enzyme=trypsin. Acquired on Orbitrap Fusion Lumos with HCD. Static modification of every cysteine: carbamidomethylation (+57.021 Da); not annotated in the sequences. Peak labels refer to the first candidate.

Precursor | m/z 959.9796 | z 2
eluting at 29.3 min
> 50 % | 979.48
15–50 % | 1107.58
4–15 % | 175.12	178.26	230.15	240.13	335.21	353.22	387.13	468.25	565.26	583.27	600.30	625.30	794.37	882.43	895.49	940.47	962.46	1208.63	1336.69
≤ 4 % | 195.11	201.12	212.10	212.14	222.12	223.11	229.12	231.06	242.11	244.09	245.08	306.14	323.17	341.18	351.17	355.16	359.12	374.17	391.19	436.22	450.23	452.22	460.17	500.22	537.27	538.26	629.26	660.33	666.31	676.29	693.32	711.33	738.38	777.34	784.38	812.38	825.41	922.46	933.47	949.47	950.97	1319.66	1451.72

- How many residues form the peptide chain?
  It contains 17 residues.

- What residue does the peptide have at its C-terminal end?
  R = arginine.

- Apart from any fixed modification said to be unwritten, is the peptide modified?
  Yes. Mods: cyclisation to pyroglutamate on the N-terminus.

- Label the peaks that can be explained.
  175.12 [y1], 391.19 [y3], 538.26 [y4], 625.30 [y5], 738.38 [y6], 825.41 [y7], 882.43 [y8], 979.48 [y9], 1107.58 [y10], 1208.63 [y11], 1336.69 [y12], 1451.72 [y13], 240.13 [b2], 353.22 [b3], 468.25 [b4], 583.27 [b5], 711.33 [b6], 812.38 [b7], 940.47 [b8], 374.17 [y3-NH3], 962.46 [y9-NH3], 1319.66 [y12-NH3], 660.33 [y12-NH3 2+], 222.12 [b2-H2O], 223.11 [b2-NH3], 335.21 [b3-H2O], 450.23 [b4-H2O], 565.26 [b5-H2O], 693.32 [b6-H2O], 794.37 [b7-H2O], 922.46 [b8-H2O], 212.14 [a2], 784.38 [a7], 950.97 [p-H2O 2+], 201.12 [int SL], 229.12 [int LD], 230.15 [int TK], 231.06 [int DD], 242.11 [int PGS], 244.09 [int DQ], 359.12 [int DDQ], 460.17 [int DDQT]

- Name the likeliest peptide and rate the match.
  (pyro)-QKLDDQTKPGSLSFSER 99%

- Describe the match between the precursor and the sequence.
  m/z calculated: 959.9789. Resulting error: +0.7 ppm.

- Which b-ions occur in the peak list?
  b2, b3, b4, b5, b6, b7 and b8.